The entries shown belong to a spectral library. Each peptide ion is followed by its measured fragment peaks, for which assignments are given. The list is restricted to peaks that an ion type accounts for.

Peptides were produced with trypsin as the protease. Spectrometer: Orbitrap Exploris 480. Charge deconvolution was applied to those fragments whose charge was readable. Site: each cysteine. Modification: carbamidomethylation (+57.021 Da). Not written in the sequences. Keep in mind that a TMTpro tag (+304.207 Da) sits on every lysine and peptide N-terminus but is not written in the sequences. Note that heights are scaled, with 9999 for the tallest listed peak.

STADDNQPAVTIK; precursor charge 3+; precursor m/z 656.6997
451.319 9999 "y1"
665.451 7321 "y3"
794.383 5998 "b5"
1036.485 5023 "b7"
564.402 4722 "y2"
169.097 4357 "int(PA)"
141.102 3034 "int(PA-CO)"
679.358 3008 "b4"
493.293 2819 "b2"
908.425 2495 "b6"
564.330 2096 "b3"
932.606 1730 "y6"
305.215 1448 "cleaved tag"
392.246 1062 "b1"
764.519 1062 "y4"
268.165 977 "int(PAV)"
1019.458 911 "b7-NH3"
835.563 865 "y5"
230.076 619 "int(DN)"
369.212 530 "int(PAVT)"
475.282 502 "b2-H2O"
Est. probability: 99%

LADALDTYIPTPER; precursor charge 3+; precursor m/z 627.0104
599.313 9999 "y5"
675.398 7821 "b4"
136.075 6108 "immonium Y"
604.361 4953 "b3"
788.482 2058 "b5"
712.396 1963 "y6"
175.119 1848 "y1"
384.187 1771 "y3-NH3"
401.213 1504 "y3"
904.511 1194 "b6+i"
903.507 1117 "b6"
581.303 1039 "y5-H2O"
418.297 1037 "b1"
986.545 936 "b7-H2O"
875.460 884 "y7"
1004.557 740 "b7"
229.118 735 "int(LD)"
1091.535 638 "y9"
199.107 636 "int(PT)"
171.113 521 "int(PT-CO)"
502.259 494 "y4"
199.071 469 "int(DT-H2O)"
489.335 447 "b2"
305.213 430 "cleaved tag"
227.101 355 "int(PE)"
237.123 339 "int(TY-CO)"
647.403 319 "a4"
265.117 316 "int(TY)"
390.302 288 "a1"
1149.610 276 "b8-H2O"
217.081 273 "int(DT)"
181.097 222 "int(PT-H2O)"
189.087 183 "int(DT-CO)"
300.159 181 "y5^2"
760.484 168 "a5"
1167.608 113 "b8"
158.092 108 "y1-NH3"
Est. probability: 99%

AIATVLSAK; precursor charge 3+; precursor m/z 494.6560
661.420 9999 "b4"
643.409 9581 "b4-H2O"
609.389 7092 "y3"
451.320 6028 "y1"
560.372 5627 "b3"
489.335 5396 "b2"
376.251 4808 "b1"
522.357 3481 "y2"
742.479 2392 "b5-H2O"
760.489 1923 "b5"
722.472 1529 "y4"
305.214 1036 "cleaved tag"
173.128 764 "int(TV-CO)"
201.123 658 "int(TV)"
159.076 618 "int(SA)"
183.113 551 "int(TV-H2O)"
732.494 536 "a5"
633.425 514 "a4"
461.340 485 "a2"
348.256 419 "a1"
591.376 415 "y3-H2O"
261.682 259 "y2^2"
741.477 182 "precursor^2"
532.375 165 "a3"
Est. probability: 99%

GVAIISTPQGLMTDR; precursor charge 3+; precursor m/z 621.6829
532.340 9999 "b3"
645.424 8051 "b4"
917.448 6352 "y8"
692.338 2573 "y6"
461.303 2086 "b2"
175.118 1857 "y1"
1105.527 1581 "y10"
827.529 1361 "b6-H2O"
820.396 1241 "y7"
758.508 977 "b5"
617.428 738 "a4"
226.118 654 "int(PQ)"
1018.495 593 "y9"
803.370 560 "y7-NH3"
283.139 468 "int(PQG)"
522.233 383 "y4"
362.235 345 "b1"
391.192 345 "y3"
433.308 340 "a2"
305.214 331 "cleaved tag"
450.714 269 "y8-NH3^2"
198.123 265 "int(PQ-CO)"
158.092 254 "y1-NH3"
504.346 253 "a3"
900.429 252 "y8-NH3"
928.574 232 "b7-H2O"
845.536 218 "b6"
635.317 197 "y5"
396.224 197 "int(PQGL)"
899.436 186 "y8-H2O"
112.087 185 "immonium R-NH3"
290.145 129 "y2"
401.696 120 "y7-H2O^2"
675.309 100 "y6-NH3"
Est. probability: 99%

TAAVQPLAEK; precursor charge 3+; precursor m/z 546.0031
548.334 9999 "b3"
647.402 5239 "b4"
651.399 4721 "y3"
775.460 3696 "b5"
183.149 2939 "int(PL-CO)"
861.533 2622 "y5"
451.318 2571 "y1"
580.360 2524 "y2"
477.297 2152 "b2"
211.143 1443 "int(PL)"
764.481 1127 "y4"
619.407 685 "a4"
406.261 682 "b1"
282.180 666 "int(PLA)"
520.339 665 "a3"
305.213 457 "cleaved tag"
747.466 390 "a5"
562.350 383 "y2-H2O"
228.133 347 "int(VQ)"
486.294 233 "y6-H2O^2"
411.222 178 "int(PLAE)"
459.287 177 "b2-H2O"
185.128 165 "int(LA)"
972.568 118 "y6-NH3"
281.679 106 "y2-H2O^2"
633.387 101 "y3-H2O"
Est. probability: 99%